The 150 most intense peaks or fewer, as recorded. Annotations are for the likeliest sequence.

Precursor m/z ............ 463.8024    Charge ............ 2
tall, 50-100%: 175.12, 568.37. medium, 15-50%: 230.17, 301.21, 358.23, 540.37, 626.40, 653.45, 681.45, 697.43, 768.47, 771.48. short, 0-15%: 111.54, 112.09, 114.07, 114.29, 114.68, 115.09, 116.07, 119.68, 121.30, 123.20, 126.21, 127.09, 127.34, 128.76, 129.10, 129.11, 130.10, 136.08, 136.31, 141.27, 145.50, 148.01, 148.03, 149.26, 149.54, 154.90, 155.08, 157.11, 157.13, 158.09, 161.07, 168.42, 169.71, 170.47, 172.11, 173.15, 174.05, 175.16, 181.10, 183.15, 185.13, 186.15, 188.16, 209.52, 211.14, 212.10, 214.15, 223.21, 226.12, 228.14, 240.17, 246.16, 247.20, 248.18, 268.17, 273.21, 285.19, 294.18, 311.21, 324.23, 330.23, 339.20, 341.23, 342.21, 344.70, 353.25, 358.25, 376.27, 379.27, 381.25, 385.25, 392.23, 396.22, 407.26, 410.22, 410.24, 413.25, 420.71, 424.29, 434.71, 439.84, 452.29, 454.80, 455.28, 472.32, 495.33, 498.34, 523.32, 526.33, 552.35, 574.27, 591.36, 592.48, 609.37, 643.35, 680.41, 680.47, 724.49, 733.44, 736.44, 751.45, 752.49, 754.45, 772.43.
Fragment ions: 175.12 -> y1+ +R, 246.16 -> y2+ +A, 472.32 -> y4+ +LI, 285.19 -> y5++ +P, 626.40 -> y6+ +G, 301.21 -> b1+ +(tmt)-A, 358.23 -> b2+ +G, 455.28 -> b3+ +P, 568.37 -> b4+ +L, 681.45 -> b5+ +I, 752.49 -> b6+ +A, 157.11 -> y1-H2O+, 158.09 -> y1-NH3+, 228.14 -> y2-H2O+, 341.23 -> y3-H2O+, 342.21 -> y3-NH3+, 552.35 -> y5-NH3+, 609.37 -> y6-NH3+, 273.21 -> a1+, 330.23 -> a2+, 540.37 -> a4+, 653.45 -> a5+, 724.49 -> a6+, 454.80 -> prec-H2O++, 127.09 -> int GP-CO, 155.08 -> int GP, 157.13 -> int IA-CO, 183.15 -> int PL-CO, 185.13 -> int IA, 211.14 -> int PL, 268.17 -> int GPL, 324.23 -> int PLI, 381.25 -> int GPLI, 112.09 -> imm(R-NH3), 129.11 -> imm(R), 230.17 -> tag ion
Peptide candidates: {"(tmt)-AGPLIAR": "very likely"}
Modified residues: a TMT 6/10/11-plex tag on the N-terminus
Precursor mass error: -1.0 ppm
Intensity explained: 68%
Observed mass: 925.590 Da

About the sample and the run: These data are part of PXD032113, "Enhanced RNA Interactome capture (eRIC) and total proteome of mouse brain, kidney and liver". Taxon: Mus musculus. Conditions of this sample: strain: C57BL/6J; genotype: wild type. The proteins were cleaved with trypsin. The experiment used Orbitrap Fusion Lumos as its mass spectrometer.